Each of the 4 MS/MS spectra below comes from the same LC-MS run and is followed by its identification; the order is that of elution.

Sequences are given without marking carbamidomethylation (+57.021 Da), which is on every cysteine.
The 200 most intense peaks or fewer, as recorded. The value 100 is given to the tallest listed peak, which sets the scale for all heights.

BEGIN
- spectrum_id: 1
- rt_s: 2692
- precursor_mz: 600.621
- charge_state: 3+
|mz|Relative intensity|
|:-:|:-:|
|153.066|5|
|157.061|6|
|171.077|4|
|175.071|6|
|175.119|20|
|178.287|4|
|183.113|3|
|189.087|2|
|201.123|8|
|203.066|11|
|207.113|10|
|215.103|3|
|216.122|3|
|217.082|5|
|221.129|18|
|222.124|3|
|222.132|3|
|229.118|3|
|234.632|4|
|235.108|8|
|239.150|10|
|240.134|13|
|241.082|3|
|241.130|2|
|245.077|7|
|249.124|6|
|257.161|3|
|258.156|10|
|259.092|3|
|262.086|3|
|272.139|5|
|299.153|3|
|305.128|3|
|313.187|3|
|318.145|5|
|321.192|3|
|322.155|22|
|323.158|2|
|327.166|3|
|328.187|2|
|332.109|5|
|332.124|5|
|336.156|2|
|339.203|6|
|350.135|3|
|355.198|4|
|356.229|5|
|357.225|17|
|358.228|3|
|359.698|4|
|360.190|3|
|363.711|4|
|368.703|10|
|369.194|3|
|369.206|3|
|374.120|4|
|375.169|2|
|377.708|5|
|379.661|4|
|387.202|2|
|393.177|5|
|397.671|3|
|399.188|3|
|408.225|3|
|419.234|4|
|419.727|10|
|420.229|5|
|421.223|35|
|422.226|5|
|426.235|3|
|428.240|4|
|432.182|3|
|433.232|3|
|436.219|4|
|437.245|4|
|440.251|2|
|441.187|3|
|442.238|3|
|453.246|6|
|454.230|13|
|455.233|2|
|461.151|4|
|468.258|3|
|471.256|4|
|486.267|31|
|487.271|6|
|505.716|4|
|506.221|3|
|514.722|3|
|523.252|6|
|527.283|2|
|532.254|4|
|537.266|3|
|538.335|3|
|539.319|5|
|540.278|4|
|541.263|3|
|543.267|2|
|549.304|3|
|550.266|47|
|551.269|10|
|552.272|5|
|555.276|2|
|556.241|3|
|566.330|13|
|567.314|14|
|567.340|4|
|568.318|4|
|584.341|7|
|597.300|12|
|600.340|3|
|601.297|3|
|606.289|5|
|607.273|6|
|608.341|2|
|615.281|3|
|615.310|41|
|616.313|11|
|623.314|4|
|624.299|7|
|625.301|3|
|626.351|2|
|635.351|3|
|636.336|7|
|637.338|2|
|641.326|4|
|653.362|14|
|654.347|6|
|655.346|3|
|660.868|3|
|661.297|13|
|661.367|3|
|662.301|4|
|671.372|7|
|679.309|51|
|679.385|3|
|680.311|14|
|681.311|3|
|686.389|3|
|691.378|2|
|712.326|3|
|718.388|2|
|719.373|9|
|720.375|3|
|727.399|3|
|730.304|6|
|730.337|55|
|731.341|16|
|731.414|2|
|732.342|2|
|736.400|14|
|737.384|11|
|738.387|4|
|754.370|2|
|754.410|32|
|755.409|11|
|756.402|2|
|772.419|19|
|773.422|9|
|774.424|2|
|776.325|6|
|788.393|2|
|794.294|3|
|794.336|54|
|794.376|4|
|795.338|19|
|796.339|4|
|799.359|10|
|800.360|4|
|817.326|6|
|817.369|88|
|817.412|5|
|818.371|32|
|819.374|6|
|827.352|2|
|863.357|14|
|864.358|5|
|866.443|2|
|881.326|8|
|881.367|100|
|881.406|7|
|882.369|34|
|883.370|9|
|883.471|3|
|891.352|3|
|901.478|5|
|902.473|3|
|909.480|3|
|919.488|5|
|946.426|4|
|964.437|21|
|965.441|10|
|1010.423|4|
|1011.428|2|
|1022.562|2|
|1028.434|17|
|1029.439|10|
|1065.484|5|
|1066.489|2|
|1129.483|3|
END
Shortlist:
1) QKVDLSTFSDEEVM[Oxidation]R | 99%
Modifications: oxidation on M14
Elemental formula: C75H122N20O29S
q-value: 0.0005
From protein: DNA-directed RNA polymerase subunit beta (rpoB, P0A8V4)
Organism: Escherichia coli
Observed mass: 1798.841 Da
Order not shown by the fragments: Q1-K2
Peaks accounted for: 175.119 is y1 +R | 322.155 is y2 +M[Oxidation] | 421.223 is y3 +V | 550.266 is y4 +E | 679.309 is y5 +E | 794.336 is y6 +D | 397.671 is y6++ | 881.367 is y7 +S | 441.187 is y7++ | 1028.434 is y8 +F | 514.722 is y8++ | 1129.483 is y9 +T | 257.161 is b2 +QK | 356.229 is b3 +V | 471.256 is b4 +D | 584.341 is b5 +L | 671.372 is b6 +S | 772.419 is b7 +T | 919.488 is b8 +F | 258.156 is y2-CH4SO | 305.128 is y2-NH3 | 153.066 is y2-NH3++ | 357.225 is y3-CH4SO | 486.267 is y4-CH4SO | 532.254 is y4-H2O | 615.310 is y5-CH4SO | 661.297 is y5-H2O | 730.337 is y6-CH4SO | 776.325 is y6-H2O | 817.369 is y7-CH4SO | 863.357 is y7-H2O | 432.182 is y7-H2O++ | 964.437 is y8-CH4SO | 1010.423 is y8-H2O | 505.716 is y8-H2O++ | 1065.484 is y9-CH4SO | 556.241 is y9-H2O++ | 239.150 is b2-H2O | 240.134 is b2-NH3 | 339.203 is b3-NH3 | 453.246 is b4-H2O | 454.230 is b4-NH3 | 566.330 is b5-H2O | 567.314 is b5-NH3 | 653.362 is b6-H2O | 654.347 is b6-NH3 | 754.410 is b7-H2O | 377.708 is b7-H2O++ | 901.478 is b8-H2O | 171.077 is ST-H2O internal | 175.071 is SD-CO internal | 183.113 is LS-H2O internal | 189.087 is ST internal | 201.123 is LS internal | 203.066 is SD internal | 207.113 is FS-CO internal | 215.103 is VD internal | 217.082 is DE-CO internal | 221.129 is TF-CO internal | 229.118 is DL internal | 235.108 is FS internal | 241.082 is EE-H2O internal | 245.077 is DE internal | 249.124 is TF internal | 259.092 is EE internal | 318.145 is STF-H2O internal | 328.187 is VDL internal | 332.109 is SDE internal | 332.124 is FSD-H2O internal | 336.156 is STF internal | 350.135 is FSD internal | 374.120 is DEE internal | 461.151 is SDEE internal | 222.132 is TF-CO internal M+1 | 323.158 is y2 M+1 | 358.228 is y3-CH4SO M+1 | 422.226 is y3 M+1 | 455.233 is b4-NH3 M+1 | 487.271 is y4-CH4SO M+1 | 506.221 is y8-H2O++ M+1 | 551.269 is y4 M+1 | 552.272 is y4 M+2 | 568.318 is b5-NH3 M+1 | 616.313 is y5-CH4SO M+1 | 655.346 is b6-NH3 M+1 | 662.301 is y5-H2O M+1 | 680.311 is y5 M+1 | 681.311 is y5 M+2 | 731.341 is y6-CH4SO M+1 | 732.342 is y6-CH4SO M+2 | 755.409 is b7-H2O M+1 | 773.422 is b7 M+1 | 774.424 is b7 M+2 | 795.338 is y6 M+1 | 796.339 is y6 M+2 | 818.371 is y7-CH4SO M+1 | 819.374 is y7-CH4SO M+2 | 864.358 is y7-H2O M+1 | 882.369 is y7 M+1 | 883.370 is y7 M+2 | 965.441 is y8-CH4SO M+1 | 1011.428 is y8-H2O M+1 | 1029.439 is y8 M+1 | 1066.489 is y9-CH4SO M+1

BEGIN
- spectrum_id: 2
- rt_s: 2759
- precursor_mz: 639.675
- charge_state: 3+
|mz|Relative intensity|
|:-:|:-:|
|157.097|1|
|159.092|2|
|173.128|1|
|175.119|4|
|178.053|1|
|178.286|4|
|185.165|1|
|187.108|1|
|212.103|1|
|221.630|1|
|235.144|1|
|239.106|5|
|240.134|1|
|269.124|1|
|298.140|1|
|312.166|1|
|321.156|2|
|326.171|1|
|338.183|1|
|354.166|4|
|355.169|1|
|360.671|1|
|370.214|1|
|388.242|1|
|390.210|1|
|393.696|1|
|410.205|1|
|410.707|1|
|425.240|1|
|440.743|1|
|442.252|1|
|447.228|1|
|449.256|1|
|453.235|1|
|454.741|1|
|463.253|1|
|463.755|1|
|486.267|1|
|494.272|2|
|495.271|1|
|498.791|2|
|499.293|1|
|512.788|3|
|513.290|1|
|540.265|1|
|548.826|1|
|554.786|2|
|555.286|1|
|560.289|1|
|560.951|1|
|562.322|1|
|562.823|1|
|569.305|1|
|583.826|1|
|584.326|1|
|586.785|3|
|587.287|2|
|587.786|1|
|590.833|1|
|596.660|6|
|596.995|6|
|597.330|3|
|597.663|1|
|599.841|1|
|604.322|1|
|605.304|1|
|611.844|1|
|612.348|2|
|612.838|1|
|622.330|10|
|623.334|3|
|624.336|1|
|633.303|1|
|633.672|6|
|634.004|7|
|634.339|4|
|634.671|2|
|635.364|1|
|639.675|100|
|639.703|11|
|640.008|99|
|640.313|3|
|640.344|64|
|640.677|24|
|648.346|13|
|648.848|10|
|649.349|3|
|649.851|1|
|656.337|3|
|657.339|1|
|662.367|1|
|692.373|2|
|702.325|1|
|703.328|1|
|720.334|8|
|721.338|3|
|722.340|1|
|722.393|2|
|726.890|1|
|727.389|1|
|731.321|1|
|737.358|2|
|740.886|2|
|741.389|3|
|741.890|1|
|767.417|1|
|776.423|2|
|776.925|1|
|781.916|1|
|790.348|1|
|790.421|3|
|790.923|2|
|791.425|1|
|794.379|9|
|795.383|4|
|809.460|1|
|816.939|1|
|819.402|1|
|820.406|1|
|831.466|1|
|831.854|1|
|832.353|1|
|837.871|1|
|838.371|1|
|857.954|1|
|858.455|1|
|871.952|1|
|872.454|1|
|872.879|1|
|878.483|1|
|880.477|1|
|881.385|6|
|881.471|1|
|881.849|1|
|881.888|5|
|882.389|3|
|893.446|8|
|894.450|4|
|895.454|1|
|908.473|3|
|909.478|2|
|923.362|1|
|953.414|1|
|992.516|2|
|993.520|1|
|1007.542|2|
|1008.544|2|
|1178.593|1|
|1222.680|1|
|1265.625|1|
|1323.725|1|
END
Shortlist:
1) ERRPLSWVVGDQGVYR | 99%
Modifications: none
Elemental formula: C85H133N27O24
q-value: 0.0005
From protein: NADH-quinone oxidoreductase subunit B (nuoB, P0AFC9)
Organism: Escherichia coli
Observed mass: 1916.003 Da
Order not shown by the fragments: P4-L5
Peaks accounted for: 175.119 is y1 +R | 338.183 is y2 +Y | 494.272 is y4 +GV | 622.330 is y5 +Q | 737.358 is y6 +D | 794.379 is y7 +G | 893.446 is y8 +V | 447.228 is y8++ | 992.516 is y9 +V | 1178.593 is y10 +W | 1265.625 is y11 +S | 596.660 is y15+++ | 442.252 is b3 +ERR | 221.630 is b3++ | 370.214 is b6++ +PLS | 463.253 is b7++ +W | 512.788 is b8++ +V | 562.322 is b9++ +V | 590.833 is b10++ +G | 648.346 is b11++ +D | 740.886 is b13++ +QG | 790.421 is b14++ +V | 871.952 is b15++ +Y | 321.156 is y2-NH3 | 605.304 is y5-NH3 | 720.334 is y6-NH3 | 360.671 is y6-NH3++ | 269.124 is b2-NH3 | 635.364 is b5-NH3 | 722.393 is b6-NH3 | 908.473 is b7-NH3 | 454.741 is b7-NH3++ | 1007.542 is b8-NH3 | 633.672 is precursor-H2O+++ | 639.675 is precursor+++ | 157.097 is VG internal | 159.092 is immonium W | 463.755 is b7++ M+1 | 495.271 is y4 M+1 | 513.290 is b8++ M+1 | 562.823 is b9++ M+1 | 596.995 is y15+++ M+1 | 597.330 is y15+++ M+2 | 597.663 is y15+++ M+3 | 623.334 is y5 M+1 | 624.336 is y5 M+2 | 634.004 is precursor-H2O+++ M+1 | 634.339 is precursor-H2O+++ M+2 | 634.671 is precursor-H2O+++ M+3 | 640.008 is precursor+++ M+1 | 640.344 is precursor+++ M+2 | 640.677 is precursor+++ M+3 | 648.848 is b11++ M+1 | 649.349 is b11++ M+2 | 649.851 is b11++ M+3 | 721.338 is y6-NH3 M+1 | 722.340 is y6-NH3 M+2 | 741.389 is b13++ M+1 | 741.890 is b13++ M+2 | 790.923 is b14++ M+1 | 791.425 is b14++ M+2 | 795.383 is y7 M+1 | 872.454 is b15++ M+1 | 894.450 is y8 M+1 | 895.454 is y8 M+2 | 909.478 is b7-NH3 M+1 | 993.520 is y9 M+1 | 1008.544 is b8-NH3 M+1

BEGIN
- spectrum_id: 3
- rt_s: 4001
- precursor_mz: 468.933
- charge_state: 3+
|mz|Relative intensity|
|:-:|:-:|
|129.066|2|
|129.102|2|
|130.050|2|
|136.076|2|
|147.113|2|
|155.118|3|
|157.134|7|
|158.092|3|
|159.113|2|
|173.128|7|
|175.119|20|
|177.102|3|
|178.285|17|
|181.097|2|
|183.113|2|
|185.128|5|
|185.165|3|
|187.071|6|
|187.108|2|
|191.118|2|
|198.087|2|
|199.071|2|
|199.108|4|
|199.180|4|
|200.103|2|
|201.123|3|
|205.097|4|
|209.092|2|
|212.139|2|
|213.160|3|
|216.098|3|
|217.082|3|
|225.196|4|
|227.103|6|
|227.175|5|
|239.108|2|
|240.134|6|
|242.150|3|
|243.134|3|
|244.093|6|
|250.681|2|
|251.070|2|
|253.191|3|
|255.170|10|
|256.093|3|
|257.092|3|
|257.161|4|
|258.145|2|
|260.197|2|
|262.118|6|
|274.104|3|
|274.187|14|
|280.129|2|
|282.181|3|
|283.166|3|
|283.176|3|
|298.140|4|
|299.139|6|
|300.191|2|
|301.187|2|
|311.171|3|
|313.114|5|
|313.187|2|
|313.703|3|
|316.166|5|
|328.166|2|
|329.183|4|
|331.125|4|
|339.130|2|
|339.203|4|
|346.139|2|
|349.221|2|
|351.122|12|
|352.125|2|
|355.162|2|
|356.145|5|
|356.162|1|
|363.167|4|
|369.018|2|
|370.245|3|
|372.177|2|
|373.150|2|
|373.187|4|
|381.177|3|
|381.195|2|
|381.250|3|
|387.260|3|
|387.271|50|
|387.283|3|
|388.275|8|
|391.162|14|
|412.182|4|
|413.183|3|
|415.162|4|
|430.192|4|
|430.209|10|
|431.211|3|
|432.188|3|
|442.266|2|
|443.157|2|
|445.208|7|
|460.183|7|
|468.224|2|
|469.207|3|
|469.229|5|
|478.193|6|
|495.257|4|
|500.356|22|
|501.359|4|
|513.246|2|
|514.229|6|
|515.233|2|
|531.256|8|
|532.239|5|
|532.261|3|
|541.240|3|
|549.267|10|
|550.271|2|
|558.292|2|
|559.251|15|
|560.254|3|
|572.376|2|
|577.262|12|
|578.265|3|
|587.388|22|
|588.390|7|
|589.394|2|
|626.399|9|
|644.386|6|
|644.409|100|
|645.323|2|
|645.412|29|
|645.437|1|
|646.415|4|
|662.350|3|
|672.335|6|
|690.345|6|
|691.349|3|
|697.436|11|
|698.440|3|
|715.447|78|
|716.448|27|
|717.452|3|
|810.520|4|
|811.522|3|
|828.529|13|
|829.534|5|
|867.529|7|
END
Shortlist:
1) FGGESVLAGSIIVR | 99%
Modifications: none
Elemental formula: C63H105N17O19
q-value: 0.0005
From protein: Large ribosomal subunit protein bL27 (rpmA, P0A7M0)
Organism: Escherichia coli
Observed mass: 1403.777 Da
Order not shown by the fragments: F1-G2
Peaks accounted for: 175.119 is y1 +R | 274.187 is y2 +V | 387.271 is y3 +I | 500.356 is y4 +I | 250.681 is y4++ | 587.388 is y5 +S | 644.409 is y6 +G | 715.447 is y7 +A | 828.529 is y8 +L | 205.097 is b2 +FG | 262.118 is b3 +G | 391.162 is b4 +E | 478.193 is b5 +S | 577.262 is b6 +V | 690.345 is b7 +L | 158.092 is y1-NH3 | 257.161 is y2-NH3 | 370.245 is y3-NH3 | 626.399 is y6-H2O | 313.703 is y6-H2O++ | 697.436 is y7-H2O | 349.221 is y7-H2O++ | 810.520 is y8-H2O | 373.150 is b4-H2O | 460.183 is b5-H2O | 559.251 is b6-H2O | 672.335 is b7-H2O | 177.102 is a2 | 363.167 is a4 | 549.267 is a6 | 662.350 is a7 | 129.066 is AG internal | 157.134 is LA-CO internal | 159.113 is SV-CO internal | 173.128 is SI-CO internal | 183.113 is SI-H2O internal | 185.128 is LA internal | 185.165 is VL-CO internal | 187.071 is GE internal | 187.108 is SV internal | 198.087 is AGS-H2O internal | 199.071 is ES-H2O internal | 199.180 is II-CO internal | 201.123 is SI internal | 213.160 is VL internal | 216.098 is AGS internal | 217.082 is ES internal | 227.175 is II internal | 240.134 is GSI-H2O internal | 242.150 is LAG internal | 244.093 is GGE internal | 256.093 is GES-H2O internal | 258.145 is GSI internal | 274.104 is GES internal | 282.181 is SVL-H2O internal | 300.191 is SVL internal | 329.183 is LAGS internal | 331.125 is GGES internal | 388.275 is y3 M+1 | 501.359 is y4 M+1 | 550.271 is a6 M+1 | 560.254 is b6-H2O M+1 | 578.265 is b6 M+1 | 588.390 is y5 M+1 | 589.394 is y5 M+2 | 645.412 is y6 M+1 | 646.415 is y6 M+2 | 691.349 is b7 M+1 | 698.440 is y7-H2O M+1 | 716.448 is y7 M+1 | 717.452 is y7 M+2 | 811.522 is y8-H2O M+1 | 829.534 is y8 M+1

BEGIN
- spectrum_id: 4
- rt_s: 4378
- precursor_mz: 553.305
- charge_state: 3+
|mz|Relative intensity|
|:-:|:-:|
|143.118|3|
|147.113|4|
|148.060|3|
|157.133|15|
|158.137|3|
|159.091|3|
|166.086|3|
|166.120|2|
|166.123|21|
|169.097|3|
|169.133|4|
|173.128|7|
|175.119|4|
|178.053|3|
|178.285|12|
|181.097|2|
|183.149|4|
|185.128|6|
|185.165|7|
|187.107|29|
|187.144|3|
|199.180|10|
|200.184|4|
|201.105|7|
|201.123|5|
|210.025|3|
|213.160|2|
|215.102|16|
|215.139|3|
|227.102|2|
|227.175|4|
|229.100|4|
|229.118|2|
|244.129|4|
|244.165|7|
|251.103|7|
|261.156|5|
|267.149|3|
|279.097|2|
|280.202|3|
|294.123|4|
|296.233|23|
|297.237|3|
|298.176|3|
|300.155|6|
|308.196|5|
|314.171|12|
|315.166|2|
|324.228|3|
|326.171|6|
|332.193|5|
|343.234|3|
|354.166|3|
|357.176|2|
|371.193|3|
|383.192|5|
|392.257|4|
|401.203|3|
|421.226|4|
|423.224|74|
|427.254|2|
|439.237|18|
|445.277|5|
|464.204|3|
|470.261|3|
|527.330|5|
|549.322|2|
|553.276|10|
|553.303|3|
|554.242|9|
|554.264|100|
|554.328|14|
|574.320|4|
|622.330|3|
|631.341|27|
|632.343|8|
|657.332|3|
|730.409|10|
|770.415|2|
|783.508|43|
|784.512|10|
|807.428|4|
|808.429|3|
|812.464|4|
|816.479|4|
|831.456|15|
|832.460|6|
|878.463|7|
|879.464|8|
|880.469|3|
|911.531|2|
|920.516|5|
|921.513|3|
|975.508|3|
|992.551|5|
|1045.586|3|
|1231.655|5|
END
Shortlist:
1) DVVIGETITVGELANK | 99%
Modifications: none
Elemental formula: C72H124N18O26
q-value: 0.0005
From protein: Translation initiation factor IF-2 (infB, P0A706)
Organism: Escherichia coli
Observed mass: 1656.893 Da
Order not shown by the fragments: D1-V2, G5-E6, T7-I8
Peaks accounted for: 147.113 is y1 +K | 261.156 is y2 +N | 332.193 is y3 +A | 445.277 is y4 +L | 574.320 is y5 +E | 631.341 is y6 +G | 730.409 is y7 +V | 831.456 is y8 +T | 1045.586 is y10 +TI | 1231.655 is y12 +GE | 215.102 is b2 +DV | 314.171 is b3 +V | 427.254 is b4 +I | 244.129 is y2-NH3 | 315.166 is y3-NH3 | 187.107 is a2 | 553.303 is precursor+++ | 300.155 is IGE internal | 371.193 is GELA internal | 401.203 is IGET internal | 632.343 is y6 M+1 | 832.460 is y8 M+1

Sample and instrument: The origin of the sample is Escherichia coli. Conditions of this sample: run type: fraction series; strain: K12; material: affinity pull-down eluate from cell lysate; genotype: SPA-tagged rpoB; treatment: anti-FLAG pull-down, bait RpoB; extract: sulfo-SDA crosslinked tryptic peptides, peptide size exclusion fraction; fraction: SEC fraction 10. The protease here was trypsin. Instrument of acquisition: Orbitrap Fusion Lumos.